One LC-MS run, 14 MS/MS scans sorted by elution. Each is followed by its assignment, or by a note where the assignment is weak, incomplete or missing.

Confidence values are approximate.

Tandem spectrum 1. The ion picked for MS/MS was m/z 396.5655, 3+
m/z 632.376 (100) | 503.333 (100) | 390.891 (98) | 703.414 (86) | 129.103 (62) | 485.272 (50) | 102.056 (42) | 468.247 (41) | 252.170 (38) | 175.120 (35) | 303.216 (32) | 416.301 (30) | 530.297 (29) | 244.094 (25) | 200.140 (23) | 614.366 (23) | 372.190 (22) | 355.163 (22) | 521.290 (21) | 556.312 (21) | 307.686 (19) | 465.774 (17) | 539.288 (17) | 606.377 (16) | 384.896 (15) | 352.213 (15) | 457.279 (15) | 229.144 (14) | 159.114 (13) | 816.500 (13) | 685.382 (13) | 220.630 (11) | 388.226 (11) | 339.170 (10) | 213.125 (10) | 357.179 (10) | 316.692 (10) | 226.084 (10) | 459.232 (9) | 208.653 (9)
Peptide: KENIAESLKR
Confidence: almost certain
Close rivals: none close
Calculated mass: 1186.6670 Da | Matched intensity: 85% | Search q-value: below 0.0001 | From protein: Heterodisulfide reductase subunit A (C3Y92_17695, A0A4P6HU23) | Protein positions: 711-720 | Neutral mass: 1186.675 Da
Annotated peaks: Imm-E at 102.056, y1 at 175.120, y3-NH3++ at 200.140, y3++ at 208.653, EN-H2O internal at 226.084, EN internal at 244.094, y4++ at 252.170, y2 at 303.216, y5-H2O++ at 307.686, y5++ at 316.692, ENI-H2O internal at 339.170, y6++ at 352.213, b3-NH3 at 355.163, ENI internal at 357.179, b3 at 372.190, precursor-NH3+++ at 390.891, y3 at 416.301, a4 at 457.279, y8++ at 465.774, b4-NH3 at 468.247, b4 at 485.272, y4 at 503.333, y9-H2O++ at 521.290, y9++ at 530.297, b5-NH3 at 539.288, b5 at 556.312, y5-H2O at 614.366, y5 at 632.376, y6 at 703.414, y7 at 816.500

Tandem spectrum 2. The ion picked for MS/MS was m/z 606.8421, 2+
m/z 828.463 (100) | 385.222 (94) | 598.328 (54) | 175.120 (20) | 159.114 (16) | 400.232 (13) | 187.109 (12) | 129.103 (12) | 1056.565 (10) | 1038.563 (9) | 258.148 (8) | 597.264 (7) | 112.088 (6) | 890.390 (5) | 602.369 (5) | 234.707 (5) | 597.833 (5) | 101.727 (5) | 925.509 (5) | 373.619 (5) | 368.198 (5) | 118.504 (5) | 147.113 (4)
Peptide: RLDPEKVAER
Confidence: highly likely
Close rivals: none close
Calculated mass: 1211.6622 Da | Matched intensity: 77% | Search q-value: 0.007 | From protein: glutamate synthase (NADPH) (C3Y92_19825, A0A4P6HRP5) | Protein positions: 485-494 | Neutral mass: 1211.670 Da
Annotated peaks: Imm-R-NH3 at 112.088, y1 at 175.120, EK internal at 258.148, b3-NH3 at 368.198, b3 at 385.222, precursor-H2O++ at 597.833, precursor-NH3++ at 598.328, y5 at 602.369, y7 at 828.463, b9 at 1038.563, y9 at 1056.565

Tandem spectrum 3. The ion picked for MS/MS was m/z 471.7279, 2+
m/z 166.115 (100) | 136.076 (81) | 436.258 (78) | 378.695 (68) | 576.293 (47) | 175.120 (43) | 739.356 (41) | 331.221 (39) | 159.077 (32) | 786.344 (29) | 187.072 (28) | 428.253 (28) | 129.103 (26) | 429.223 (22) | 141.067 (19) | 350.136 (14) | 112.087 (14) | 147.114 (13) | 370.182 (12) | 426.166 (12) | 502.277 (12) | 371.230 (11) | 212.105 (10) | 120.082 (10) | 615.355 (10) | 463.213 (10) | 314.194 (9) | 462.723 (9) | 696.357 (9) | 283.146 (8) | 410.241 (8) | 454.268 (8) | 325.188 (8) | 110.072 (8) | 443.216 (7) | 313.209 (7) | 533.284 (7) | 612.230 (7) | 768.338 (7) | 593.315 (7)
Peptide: GEYFDRR
Confidence: almost certain
Close rivals: none close
Calculated mass: 941.4355 Da | Matched intensity: 57% | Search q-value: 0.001 | From protein: Glycogen synthase (glgA, A0A4P6HKG6) | Protein positions: 94-100 | Neutral mass: 941.441 Da
Annotated peaks: Imm-R-NH3 at 112.087, Imm-F at 120.082, Imm-Y at 136.076, a2 at 159.077, y1 at 175.120, b2 at 187.072, y2-H2O at 313.209, y2-NH3 at 314.194, y2 at 331.221, b3 at 350.136, y5-NH3++ at 370.182, y5++ at 378.695, YFD internal at 426.166, y3-NH3 at 429.223, y6++ at 443.216, precursor-H2O++ at 462.723, precursor-NH3++ at 463.213, y4-NH3 at 576.293, y4 at 593.315, b5 at 612.230, y5-NH3 at 739.356, b6 at 768.338

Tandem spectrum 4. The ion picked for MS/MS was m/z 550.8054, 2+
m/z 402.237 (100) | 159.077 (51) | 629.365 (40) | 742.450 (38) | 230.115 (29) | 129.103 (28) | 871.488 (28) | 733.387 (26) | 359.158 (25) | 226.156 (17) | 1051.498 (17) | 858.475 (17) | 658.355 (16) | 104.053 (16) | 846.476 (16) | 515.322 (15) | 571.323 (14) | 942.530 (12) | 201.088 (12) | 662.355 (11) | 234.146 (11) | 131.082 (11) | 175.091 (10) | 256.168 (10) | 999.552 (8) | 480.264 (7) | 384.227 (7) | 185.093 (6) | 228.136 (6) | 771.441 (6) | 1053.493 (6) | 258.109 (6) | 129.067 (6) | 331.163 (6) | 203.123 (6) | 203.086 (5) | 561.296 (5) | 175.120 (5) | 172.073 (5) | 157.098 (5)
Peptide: TGAEINIPASK
Confidence: almost certain
Close rivals: none close
Calculated mass: 1099.5873 Da | Matched intensity: 66% | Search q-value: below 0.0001 | From protein: HU family DNA-binding protein (C3Y92_09870, A0A4P6HJW9) | Protein positions: 65-75 | Neutral mass: 1099.596 Da
Annotated peaks: GA internal at 129.067, y1-H2O at 129.103, a2 at 131.082, b2 at 159.077, AE internal at 201.088, IN internal at 228.136, b3 at 230.115, y2 at 234.146, GAE internal at 258.109, a4 at 331.163, b4 at 359.158, y4-H2O at 384.227, y4 at 402.237, y5 at 515.322, y6 at 629.365, y7 at 742.450, y8 at 871.488, y9 at 942.530, y10 at 999.552
Probably co-isolated: GVVIATGETVR/2 at m/z 551.32, with b2 at 157.098, y1 at 175.120, b3 at 256.168, y6 at 662.355, y7 at 733.387, y8 at 846.476

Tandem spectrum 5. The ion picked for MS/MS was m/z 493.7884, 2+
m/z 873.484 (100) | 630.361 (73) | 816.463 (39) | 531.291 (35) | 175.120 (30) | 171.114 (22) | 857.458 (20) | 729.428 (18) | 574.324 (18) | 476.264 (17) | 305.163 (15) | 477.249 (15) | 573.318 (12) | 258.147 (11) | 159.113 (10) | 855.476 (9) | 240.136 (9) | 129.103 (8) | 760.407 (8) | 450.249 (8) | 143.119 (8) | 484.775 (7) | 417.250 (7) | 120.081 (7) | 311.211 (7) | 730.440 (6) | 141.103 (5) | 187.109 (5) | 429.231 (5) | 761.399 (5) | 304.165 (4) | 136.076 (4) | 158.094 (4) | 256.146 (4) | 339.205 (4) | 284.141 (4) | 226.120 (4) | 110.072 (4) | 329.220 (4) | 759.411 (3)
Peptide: IGSVVNLER
Confidence: almost certain
Close rivals: none close
Calculated mass: 985.5556 Da | Matched intensity: 67% | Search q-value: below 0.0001 | From protein: Riboflavin synthase (C3Y92_18085, A0A4P6HP47) | Protein positions: 77-85 | Neutral mass: 985.562 Da
Annotated peaks: a2 at 143.119, y1-NH3 at 158.094, SV-CO internal at 159.113, b2 at 171.114, y1 at 175.120, SV internal at 187.109, b3-H2O at 240.136, b3 at 258.147, y2 at 304.165, b4-H2O at 339.205, y3 at 417.250, y4 at 531.291, y5 at 630.361, y6 at 729.428, y7 at 816.463, y8-H2O at 855.476, y8 at 873.484

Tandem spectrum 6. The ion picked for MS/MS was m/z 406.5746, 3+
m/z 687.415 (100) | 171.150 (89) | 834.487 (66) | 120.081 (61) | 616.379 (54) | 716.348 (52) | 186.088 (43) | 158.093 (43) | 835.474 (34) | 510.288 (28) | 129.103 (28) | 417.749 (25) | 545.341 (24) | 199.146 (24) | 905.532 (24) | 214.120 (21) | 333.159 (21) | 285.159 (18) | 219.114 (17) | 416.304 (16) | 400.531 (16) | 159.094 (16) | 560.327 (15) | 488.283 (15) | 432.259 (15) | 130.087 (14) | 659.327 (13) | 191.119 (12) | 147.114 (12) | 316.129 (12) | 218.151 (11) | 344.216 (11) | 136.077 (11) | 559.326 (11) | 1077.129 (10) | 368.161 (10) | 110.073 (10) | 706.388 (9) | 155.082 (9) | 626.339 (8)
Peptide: VVNAFAAELRK
Confidence: almost certain
Close rivals: none close
Calculated mass: 1216.6928 Da | Matched intensity: 73% | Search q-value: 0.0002 | From protein: Peptidase (C3Y92_13140, A0A4P6I2Q2) | Protein positions: 78-88 | Neutral mass: 1216.702 Da
Annotated peaks: Imm-F at 120.081, y1-H2O at 129.103, y1-NH3 at 130.087, y1 at 147.114, NA-CO internal at 158.093, a2 at 171.150, NA internal at 186.088, AF-CO internal at 191.119, b2 at 199.146, VN internal at 214.120, AF internal at 219.114, VNA internal at 285.159, NAF internal at 333.159, y6++ at 344.216, y3 at 416.304, y7++ at 417.749, y9++ at 510.288, y4 at 545.341, y5 at 616.379, y6 at 687.415, y7 at 834.487, y8 at 905.532

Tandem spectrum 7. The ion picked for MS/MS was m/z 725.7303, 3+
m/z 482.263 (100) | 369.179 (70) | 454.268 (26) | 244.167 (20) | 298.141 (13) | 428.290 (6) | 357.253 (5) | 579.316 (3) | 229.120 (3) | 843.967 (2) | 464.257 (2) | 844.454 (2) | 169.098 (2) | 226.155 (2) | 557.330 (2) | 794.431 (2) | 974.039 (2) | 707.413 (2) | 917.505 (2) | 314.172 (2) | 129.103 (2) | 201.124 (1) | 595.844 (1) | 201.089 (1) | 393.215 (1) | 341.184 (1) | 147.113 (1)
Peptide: VELFVVDNKSDKVEAANAVK
Confidence: highly likely
Close rivals: none close
Calculated mass: 2174.1583 Da | Matched intensity: 5% | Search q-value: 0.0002 | From protein: Branched-chain amino acid ABC transporter substrate-binding protein (C3Y92_17500, A0A4P6HNV8) | Protein positions: 64-83 | Neutral mass: 2174.169 Da
Annotated peaks: y1-H2O at 129.103, y1 at 147.113, a2 at 201.124, b2 at 229.120, y15++ at 794.431, y16++ at 843.967, y17++ at 917.505, y18++ at 974.039

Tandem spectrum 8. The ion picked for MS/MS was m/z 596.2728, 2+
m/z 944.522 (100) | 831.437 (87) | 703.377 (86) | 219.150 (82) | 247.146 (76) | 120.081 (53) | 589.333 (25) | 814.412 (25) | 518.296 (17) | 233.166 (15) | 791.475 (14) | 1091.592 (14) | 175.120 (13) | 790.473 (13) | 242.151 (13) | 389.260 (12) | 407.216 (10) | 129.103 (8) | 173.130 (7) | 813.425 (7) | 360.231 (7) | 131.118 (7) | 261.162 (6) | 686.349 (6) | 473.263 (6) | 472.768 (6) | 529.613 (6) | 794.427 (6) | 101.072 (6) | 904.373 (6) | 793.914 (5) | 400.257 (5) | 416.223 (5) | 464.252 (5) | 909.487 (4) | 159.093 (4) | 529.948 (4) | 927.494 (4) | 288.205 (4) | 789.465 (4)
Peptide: WTLDEDAADR
Confidence: about even
Close rivals: none close
Neutral mass: 1190.531 Da
Annotated peaks: Imm-W at 159.093, y1 at 175.120
Probably co-isolated: VFLQNAETIR/2 at m/z 595.83, with b2 at 247.146, y2 at 288.205, b3 at 360.231, y4 at 518.296, y5 at 589.333, y6 at 703.377, y7 at 831.437, y8 at 944.522

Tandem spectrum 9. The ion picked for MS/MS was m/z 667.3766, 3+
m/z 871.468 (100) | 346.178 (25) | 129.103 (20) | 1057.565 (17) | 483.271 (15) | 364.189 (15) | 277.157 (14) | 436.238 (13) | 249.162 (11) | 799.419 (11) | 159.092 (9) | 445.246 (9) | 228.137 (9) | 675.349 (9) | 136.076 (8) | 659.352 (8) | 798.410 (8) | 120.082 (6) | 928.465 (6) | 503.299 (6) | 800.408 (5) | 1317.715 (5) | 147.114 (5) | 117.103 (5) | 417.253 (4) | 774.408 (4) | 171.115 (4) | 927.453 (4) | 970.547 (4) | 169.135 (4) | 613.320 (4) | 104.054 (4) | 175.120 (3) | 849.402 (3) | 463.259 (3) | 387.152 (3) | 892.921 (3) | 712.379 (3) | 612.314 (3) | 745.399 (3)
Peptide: VQLGIATPLYMSHGVASKK
Confidence: about even
Close rivals: none close
Neutral mass: 1999.108 Da
Annotated peaks: Imm-M at 104.054, y1-H2O at 129.103, Imm-Y at 136.076, y1 at 147.114, b2 at 228.137, y12++ at 659.352, y14++ at 745.399, y9-NH3 at 927.453, y12 at 1317.715

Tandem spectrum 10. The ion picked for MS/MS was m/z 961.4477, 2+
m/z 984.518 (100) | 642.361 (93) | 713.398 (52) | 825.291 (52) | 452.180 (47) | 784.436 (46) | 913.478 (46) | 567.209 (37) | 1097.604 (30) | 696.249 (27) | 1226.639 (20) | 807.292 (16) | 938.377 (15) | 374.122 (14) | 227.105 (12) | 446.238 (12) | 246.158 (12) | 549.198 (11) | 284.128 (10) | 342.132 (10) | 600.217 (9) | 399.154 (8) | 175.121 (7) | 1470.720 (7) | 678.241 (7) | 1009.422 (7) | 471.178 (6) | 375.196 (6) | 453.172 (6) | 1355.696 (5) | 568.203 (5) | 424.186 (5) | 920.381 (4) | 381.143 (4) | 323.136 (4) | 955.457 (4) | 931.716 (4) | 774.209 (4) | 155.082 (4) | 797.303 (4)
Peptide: (pyro)-QGGPEDEEIAEAAPVAEAR
Confidence: almost certain
Close rivals: none close
Calculated mass: 1920.8701 Da | Matched intensity: 96% | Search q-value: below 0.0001 | From protein: Large ribosomal subunit protein bL9 (rplI, A0A4P6HLC9) | Protein positions: 147-165 | Neutral mass: 1920.881 Da
Annotated peaks: GP internal at 155.082, y1 at 175.121, PE internal at 227.105, y2 at 246.158, GPE internal at 284.128, b4 at 323.136, PED internal at 342.132, EDE internal at 374.122, y3 at 375.196, GPED internal at 399.154, a5 at 424.186, y4 at 446.238, b5 at 452.180, PEDE internal at 471.178, b6-H2O at 549.198, b6 at 567.209, PEDEE internal at 600.217, y6 at 642.361, b7-H2O at 678.241, b7 at 696.249, y7 at 713.398, y8 at 784.436, a8 at 797.303, b8-H2O at 807.292, b8 at 825.291, y9 at 913.478, b9-H2O at 920.381, b9 at 938.377, y10 at 984.518, b10 at 1009.422, y11 at 1097.604, y12 at 1226.639, y13 at 1355.696, y14 at 1470.720

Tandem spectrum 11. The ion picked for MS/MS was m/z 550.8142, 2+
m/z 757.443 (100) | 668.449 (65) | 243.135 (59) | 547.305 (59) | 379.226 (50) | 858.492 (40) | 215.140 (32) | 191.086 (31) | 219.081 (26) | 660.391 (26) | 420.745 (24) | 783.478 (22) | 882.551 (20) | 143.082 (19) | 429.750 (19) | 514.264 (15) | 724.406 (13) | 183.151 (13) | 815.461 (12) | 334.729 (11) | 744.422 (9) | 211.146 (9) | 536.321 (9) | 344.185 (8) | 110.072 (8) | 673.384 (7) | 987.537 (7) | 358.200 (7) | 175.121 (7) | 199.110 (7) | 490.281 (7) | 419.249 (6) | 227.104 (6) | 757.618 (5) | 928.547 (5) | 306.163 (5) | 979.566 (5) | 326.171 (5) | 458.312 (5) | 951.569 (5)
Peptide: LETPIGALMR
Confidence: almost certain
Close rivals: none close
Calculated mass: 1099.6060 Da | Matched intensity: 61% | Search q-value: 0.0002 | From protein: asparagine synthase (glutamine-hydrolyzing) (asnB, A0A4P6HH42) | Protein positions: 177-186 | Neutral mass: 1099.614 Da
Annotated peaks: y1 at 175.121, PI-CO internal at 183.151, TP internal at 199.110, PI internal at 211.146, a2 at 215.140, b2 at 243.135, y2 at 306.163, b3-H2O at 326.171, b3 at 344.185, y7++ at 379.226, y3 at 419.249, y8-H2O++ at 420.745, y8++ at 429.750, y4 at 490.281, y5 at 547.305, y6 at 660.391, y7 at 757.443, y8 at 858.492, y9 at 987.537
Probably co-isolated: REDIPILAAHFLTR/3 at m/z 551.32, with b4 at 514.264, y4 at 536.321, y5 at 673.384, b6 at 724.406, y6 at 744.422, y7 at 815.461, y8 at 928.547, b9 at 979.566

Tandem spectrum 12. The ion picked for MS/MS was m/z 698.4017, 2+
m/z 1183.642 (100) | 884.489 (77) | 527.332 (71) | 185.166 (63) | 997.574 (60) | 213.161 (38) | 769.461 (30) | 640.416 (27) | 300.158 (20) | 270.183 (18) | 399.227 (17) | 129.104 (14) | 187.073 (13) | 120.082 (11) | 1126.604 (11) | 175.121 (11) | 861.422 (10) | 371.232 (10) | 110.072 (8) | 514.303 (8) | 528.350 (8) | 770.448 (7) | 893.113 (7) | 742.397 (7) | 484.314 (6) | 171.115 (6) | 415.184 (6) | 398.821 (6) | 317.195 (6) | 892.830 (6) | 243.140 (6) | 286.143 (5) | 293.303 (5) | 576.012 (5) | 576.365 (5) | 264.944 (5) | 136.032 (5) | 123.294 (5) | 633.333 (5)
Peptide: VLGELDELPLAAR
Confidence: almost certain
Close rivals: none close
Calculated mass: 1394.7769 Da | Matched intensity: 79% | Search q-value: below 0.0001 | From protein: Isoprenyl transferase (uppS, A0A4P6HHX7) | Protein positions: 93-105 | Neutral mass: 1394.789 Da
Annotated peaks: LG internal at 171.115, y1 at 175.121, a2 at 185.166, GE internal at 187.073, b2 at 213.161, b3 at 270.183, LGE internal at 300.158, y3 at 317.195, a4 at 371.232, b4 at 399.227, GELD internal at 415.184, y5 at 527.332, y6 at 640.416, y7 at 769.461, y8 at 884.489, y9 at 997.574, y11 at 1183.642

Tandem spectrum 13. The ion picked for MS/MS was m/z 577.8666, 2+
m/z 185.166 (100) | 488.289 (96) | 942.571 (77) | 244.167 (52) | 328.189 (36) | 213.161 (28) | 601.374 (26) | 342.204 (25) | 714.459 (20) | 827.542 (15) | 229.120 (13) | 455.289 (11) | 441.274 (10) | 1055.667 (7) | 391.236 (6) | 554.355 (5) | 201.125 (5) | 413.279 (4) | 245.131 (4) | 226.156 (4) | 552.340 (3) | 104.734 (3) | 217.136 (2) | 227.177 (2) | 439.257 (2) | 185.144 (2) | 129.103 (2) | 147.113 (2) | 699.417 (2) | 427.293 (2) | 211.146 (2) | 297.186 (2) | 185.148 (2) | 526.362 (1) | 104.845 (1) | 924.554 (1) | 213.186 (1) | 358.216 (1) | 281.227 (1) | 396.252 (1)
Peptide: VIDLLIPFPK
Confidence: almost certain
Close rivals: none close
Calculated mass: 1153.7111 Da | Matched intensity: 95% | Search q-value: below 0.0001 | From protein: ATP synthase subunit beta (atpD, A0A4P6I4U9) | Protein positions: 142-151 | Neutral mass: 1153.719 Da
Annotated peaks: y1-H2O at 129.103, y1 at 147.113, a2 at 185.166, ID-CO internal at 201.125, IP internal at 211.146, b2 at 213.161, PF-CO internal at 217.136, y2-H2O at 226.156, LL internal at 227.177, ID internal at 229.120, y2 at 244.167, PF internal at 245.131, b3 at 328.189, IDL internal at 342.204, IPF internal at 358.216, y3 at 391.236, a4 at 413.279, b4 at 441.274, IDLL internal at 455.289, y4 at 488.289, a5 at 526.362, b5 at 554.355, y5 at 601.374, y6 at 714.459, y7 at 827.542, y8-H2O at 924.554, y8 at 942.571

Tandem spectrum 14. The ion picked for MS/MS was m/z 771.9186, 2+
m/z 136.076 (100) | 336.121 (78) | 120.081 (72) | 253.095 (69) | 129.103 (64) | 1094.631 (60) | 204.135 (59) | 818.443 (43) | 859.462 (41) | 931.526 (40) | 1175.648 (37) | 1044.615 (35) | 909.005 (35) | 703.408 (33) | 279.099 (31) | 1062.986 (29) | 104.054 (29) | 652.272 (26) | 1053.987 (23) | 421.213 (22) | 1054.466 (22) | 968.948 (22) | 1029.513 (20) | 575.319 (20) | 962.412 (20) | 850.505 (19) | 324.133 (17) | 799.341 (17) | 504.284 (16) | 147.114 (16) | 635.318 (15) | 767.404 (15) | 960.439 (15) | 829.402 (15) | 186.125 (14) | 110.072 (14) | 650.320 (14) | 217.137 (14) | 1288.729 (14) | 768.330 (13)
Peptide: YDGLPFTAAFILSK
Confidence: highly likely
Close rivals: none close
Calculated mass: 1541.8130 Da | Matched intensity: 36% | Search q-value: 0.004 | From protein: 2-oxoacid:acceptor oxidoreductase subunit alpha (C3Y92_08000, A0A4P6HKM0) | Protein positions: 545-558 | Neutral mass: 1541.823 Da
Annotated peaks: Imm-F at 120.081, y1-H2O at 129.103, Imm-Y at 136.076, y1 at 147.114, b2 at 279.099, b3 at 336.121, PFTAAF internal at 635.318, y8 at 850.505, y10 at 1094.631

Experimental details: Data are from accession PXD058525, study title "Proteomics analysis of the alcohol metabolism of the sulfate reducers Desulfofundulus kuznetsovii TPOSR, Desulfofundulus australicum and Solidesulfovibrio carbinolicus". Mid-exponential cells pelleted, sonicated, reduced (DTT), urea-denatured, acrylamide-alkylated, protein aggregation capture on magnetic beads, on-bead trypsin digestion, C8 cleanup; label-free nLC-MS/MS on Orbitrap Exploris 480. Experimental condition: material: cells; genotype: wild type; treatment: electron donor: ethanol; dose: 20 mM; medium: sulfate basal medium with cobalt and vitamin B12; time: mid-exponential phase. Enzymatic digestion was performed using trypsin. Fragment spectra were generated by HCD and measured on Orbitrap Exploris 480.